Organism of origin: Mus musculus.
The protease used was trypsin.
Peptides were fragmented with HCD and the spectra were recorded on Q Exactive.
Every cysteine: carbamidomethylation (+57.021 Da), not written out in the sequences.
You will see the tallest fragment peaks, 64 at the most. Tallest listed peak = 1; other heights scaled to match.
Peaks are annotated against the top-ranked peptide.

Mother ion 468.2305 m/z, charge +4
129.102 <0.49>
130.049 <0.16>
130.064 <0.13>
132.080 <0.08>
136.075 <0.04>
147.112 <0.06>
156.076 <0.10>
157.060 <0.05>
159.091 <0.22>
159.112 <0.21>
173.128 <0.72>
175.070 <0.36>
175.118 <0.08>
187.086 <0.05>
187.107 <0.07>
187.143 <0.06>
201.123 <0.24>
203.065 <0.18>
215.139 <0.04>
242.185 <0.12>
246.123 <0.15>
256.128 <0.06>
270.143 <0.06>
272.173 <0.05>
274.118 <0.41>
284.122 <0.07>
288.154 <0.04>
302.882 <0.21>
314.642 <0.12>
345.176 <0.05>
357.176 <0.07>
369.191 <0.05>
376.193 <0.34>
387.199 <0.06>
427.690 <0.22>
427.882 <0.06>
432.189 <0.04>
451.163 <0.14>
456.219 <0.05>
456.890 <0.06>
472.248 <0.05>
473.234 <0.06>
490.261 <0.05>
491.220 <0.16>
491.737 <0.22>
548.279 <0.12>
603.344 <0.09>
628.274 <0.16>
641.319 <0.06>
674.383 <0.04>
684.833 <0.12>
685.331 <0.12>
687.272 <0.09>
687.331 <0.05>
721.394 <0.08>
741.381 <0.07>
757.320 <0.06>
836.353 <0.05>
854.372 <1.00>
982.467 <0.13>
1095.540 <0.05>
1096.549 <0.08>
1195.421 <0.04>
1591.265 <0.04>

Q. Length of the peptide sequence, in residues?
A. The peptide is 17 residues long.

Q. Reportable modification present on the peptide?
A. No, none.

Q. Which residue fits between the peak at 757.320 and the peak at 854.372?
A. Subtraction gives 97.052, which matches the residue mass of proline (P) (97.053).

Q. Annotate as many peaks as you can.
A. 175.118 y1 +R, 376.193 y4 +GGS, 491.220 y5 +D, 628.274 y6 +H, 314.642 y6^2, 757.320 y7 +E, 854.372 y8 +P, 427.690 y8^2, 982.467 y9 +K, 491.737 y9^2, 548.279 y10^2 +L, 641.319 y11^2 +W, 427.882 y11^3, 684.833 y12^2 +S, 456.890 y12^3, 741.381 y13^2 +L, 203.065 b2 +DS, 284.122 b3-H2O, 175.070 a2, 159.112 SV-CO internal, 173.128 SL-CO internal, 187.107 SV internal, 201.123 SL internal, 242.185 LK internal, 246.123 SW-CO internal, 270.143 SLS-H2O internal, 274.118 SW internal, 288.154 SLS internal, 369.191 LSW-H2O internal, 387.199 LSW internal, 159.091 imm. W, 685.331 y12^2 iso1

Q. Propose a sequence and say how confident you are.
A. DSVSLSWLKPEHDGGSR
How sure: 0.99